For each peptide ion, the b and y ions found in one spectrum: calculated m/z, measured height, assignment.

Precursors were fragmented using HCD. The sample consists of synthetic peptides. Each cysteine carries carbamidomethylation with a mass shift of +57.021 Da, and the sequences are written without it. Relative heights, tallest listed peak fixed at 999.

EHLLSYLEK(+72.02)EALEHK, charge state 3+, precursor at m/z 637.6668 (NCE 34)
147.113, 297 y1;
207.111, 23 y3^2+;
267.109, 894 b2;
284.172, 784 y2;
299.171, 49 y5^2+;
380.193, 703 b3;
413.214, 268 y3;
463.751, 166 y7^2+;
493.277, 260 b4;
526.298, 347 y4;
528.272, 49 y8^2+;
580.309, 210 b5;
584.814, 54 y9^2+;
597.336, 734 y5;
666.346, 43 y10^2+;
709.862, 49 y11^2+;
726.378, 999 y6;
743.372, 457 b6;
766.404, 48 y12^2+;
822.946, 55 y13^2+;
856.456, 310 b7;
926.494, 722 y7;
985.499, 286 b8;
1055.537, 619 y8;
1168.621, 213 y9;
1185.615, 48 b9;
1314.658, 40 b10;
1331.684, 54 y10;
1418.716, 107 y11

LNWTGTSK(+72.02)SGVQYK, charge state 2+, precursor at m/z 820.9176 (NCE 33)
147.113, 146 y1;
228.134, 666 b2;
310.176, 290 y2;
414.214, 159 b3;
438.235, 269 y3;
441.240, 13 y7^2+;
515.261, 27 b4;
537.303, 95 y4;
594.325, 290 y5;
614.314, 22 y11^2+;
673.330, 39 b6;
681.357, 543 y6;
707.354, 10 y12^2+;
760.362, 9 b7;
881.473, 249 y7;
960.479, 10 b8;
968.505, 395 y8;
1047.510, 11 b9;
1069.552, 242 y9;
1104.532, 14 b10;
1126.574, 999 y10;
1227.622, 743 y11;
1413.701, 154 y12;
1527.744, 16 y13

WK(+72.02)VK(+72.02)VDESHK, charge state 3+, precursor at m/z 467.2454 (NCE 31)
147.113, 611 y1;
194.105, 22 b2^2+;
243.639, 52 b3^2+;
284.172, 318 y2;
308.140, 58 y5^2+;
343.697, 46 b4^2+;
371.204, 350 y3;
387.203, 403 b2;
486.271, 709 b3;
500.246, 216 y4;
507.267, 303 y8^2+;
607.325, 190 y9^2+;
615.273, 999 y5;
686.387, 440 b4;
714.342, 566 y6;
785.456, 57 b5;
914.458, 244 y7

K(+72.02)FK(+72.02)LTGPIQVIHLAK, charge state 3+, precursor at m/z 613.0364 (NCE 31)
147.113, 736 y1;
166.121, 3 y3^2+;
218.150, 324 y2;
234.650, 22 y4^2+;
274.658, 19 b3^2+;
291.192, 26 y5^2+;
331.234, 367 y3;
340.726, 116 y6^2+;
348.192, 443 b2;
381.723, 133 b5^2+;
404.756, 16 y7^2+;
410.234, 214 b6^2+;
458.761, 468 b7^2+;
468.293, 631 y4;
509.824, 227 y9^2+;
515.303, 100 b8^2+;
538.335, 155 y10^2+;
548.308, 932 b3;
579.332, 81 b9^2+;
581.377, 501 y5;
588.859, 152 y11^2+;
628.866, 20 b10^2+;
645.401, 20 y12^2+;
661.392, 320 b4;
680.445, 837 y6;
745.459, 69 y13^2+;
753.938, 18 b12^2+;
762.440, 88 b5;
808.504, 913 y7;
819.461, 999 b6;
916.514, 76 b7;
921.588, 262 y8;
1018.641, 112 y9;
1029.598, 43 b8;
1075.662, 119 y10;
1157.656, 67 b9;
1176.710, 116 y11;
1256.725, 4 b10;
1289.794, 4 y12

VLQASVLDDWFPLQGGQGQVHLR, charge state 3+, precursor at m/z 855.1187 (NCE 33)
175.119, 142 y1;
213.160, 157 b2;
288.203, 85 y2;
341.218, 139 b3;
412.255, 35 b4;
425.262, 105 y3;
447.749, 18 y8^2+;
499.287, 20 b5;
524.330, 57 y4;
540.289, 35 y10^2+;
596.831, 18 y11^2+;
645.357, 310 y12^2+;
652.389, 18 y5;
709.410, 82 y6;
718.891, 112 y13^2+;
837.469, 28 y7;
869.445, 27 y15^2+;
894.490, 107 y8;
926.958, 22 y16^2+;
941.494, 18 b9;
951.512, 400 y9;
983.500, 41 y17^2+;
1076.550, 28 y19^2+;
1079.570, 255 y10;
1112.069, 39 y20^2+;
1192.655, 62 y11;
1274.642, 21 b11;
1289.707, 999 y12;
1436.776, 151 y13;
1622.855, 29 y14;
1737.882, 22 y15;
1852.909, 21 y16

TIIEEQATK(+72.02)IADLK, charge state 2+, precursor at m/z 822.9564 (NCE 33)
147.113, 207 y1;
215.139, 999 b2;
260.197, 260 y2;
328.223, 126 b3;
375.224, 163 y3;
430.758, 21 y7^2+;
446.261, 334 y4;
457.266, 80 b4;
559.345, 263 y5;
586.308, 26 b5;
759.461, 214 y6;
785.404, 23 b7;
860.509, 328 y7;
931.546, 370 y8;
1059.604, 214 y9;
1188.647, 309 y10;
1317.690, 329 y11;
1430.774, 210 y12